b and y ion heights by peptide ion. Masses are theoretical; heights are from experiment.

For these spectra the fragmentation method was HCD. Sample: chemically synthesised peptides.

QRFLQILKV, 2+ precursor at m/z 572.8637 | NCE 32
118.086[2.0] y1
246.181[53.0] y2
285.167[3.0] b2
337.193[28.0] b5++
359.265[11.0] y3
393.735[9.0] b6++
432.235[2.0] b3
450.277[2.0] b7++
472.349[2.0] y4
514.324[3.0] b8++
545.319[12.0] b4
673.378[67.0] b5
786.462[86.0] b6
860.560[1.0] y7
899.546[100.0] b7
1027.641[3.0] b8

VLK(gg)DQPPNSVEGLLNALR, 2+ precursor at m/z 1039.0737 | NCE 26
175.119[5.0] y1
288.203[3.0] y2
359.240[5.0] y3
455.298[18.0] b3
473.283[9.0] y4
570.325[13.0] b4
586.367[8.0] y5
690.386[20.0] y13++
698.383[52.0] b5
754.415[3.0] y14++
756.473[11.0] y7
795.436[6.0] b6
885.515[13.0] y8
932.997[34.0] y16++
984.584[5.0] y9
989.539[6.0] y17++
1006.532[4.0] b8
1071.616[7.0] y10
1093.564[3.0] b9
1185.659[2.0] y11
1192.632[6.0] b10
1282.711[17.0] y12
1321.675[4.0] b11
1379.764[100.0] y13
1491.780[4.0] b13
1507.823[11.0] y14
1604.864[3.0] b14
1622.850[13.0] y15
1903.028[1.0] b17

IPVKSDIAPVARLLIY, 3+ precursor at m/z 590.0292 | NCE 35
182.081[72.0] y1
211.144[21.0] b2
295.165[19.0] y2
310.213[8.0] b3
320.687[9.0] b6++
377.229[3.0] b7++
412.747[4.0] b8++
424.274[6.0] y7++
438.307[7.0] b4
461.274[3.0] b9++
472.800[23.0] y8++
525.340[2.0] b5
624.377[16.0] b12++
640.366[26.0] b6
677.434[5.0] y5
680.919[38.0] b13++
729.938[3.0] y13++
737.461[44.0] b14++
748.472[36.0] y6
753.451[21.0] b7
779.472[1.0] y14++
794.003[10.0] b15++
824.488[30.0] b8
827.998[3.0] y15++
847.540[24.0] y7
944.593[100.0] y8
1015.630[6.0] y9
1128.714[1.0] y10
1243.741[1.0] y11
1330.773[3.0] y12

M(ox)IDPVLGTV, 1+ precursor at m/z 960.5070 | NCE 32
219.134[3.0] y2
261.127[40.0] b2
276.155[1.0] y3
376.154[100.0] b3
389.239[7.0] y4
473.206[21.0] b4
572.275[51.0] b5
585.361[35.0] y6
685.359[24.0] b6
700.388[3.0] y7
742.380[8.0] b7
843.428[4.0] b8

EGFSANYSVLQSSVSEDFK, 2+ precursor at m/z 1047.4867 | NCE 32
147.113[23.0] y1
187.071[18.0] b2
294.181[38.0] y2
334.140[14.0] b3
409.208[18.0] y3
538.251[18.0] y4
625.283[74.0] y5
724.351[18.0] y6
811.383[35.0] y7
898.415[61.0] y8
1026.474[34.0] y9
1139.558[100.0] y10
1238.626[28.0] y11
1325.658[62.0] y12
1488.722[34.0] y13
1602.765[30.0] y14

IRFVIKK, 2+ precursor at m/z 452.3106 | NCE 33
147.113[68.0] y1
270.192[10.0] b2
275.208[23.0] y2
417.261[11.0] b3
516.329[53.0] b4
629.413[68.0] b5
634.429[2.0] y5
757.508[100.0] b6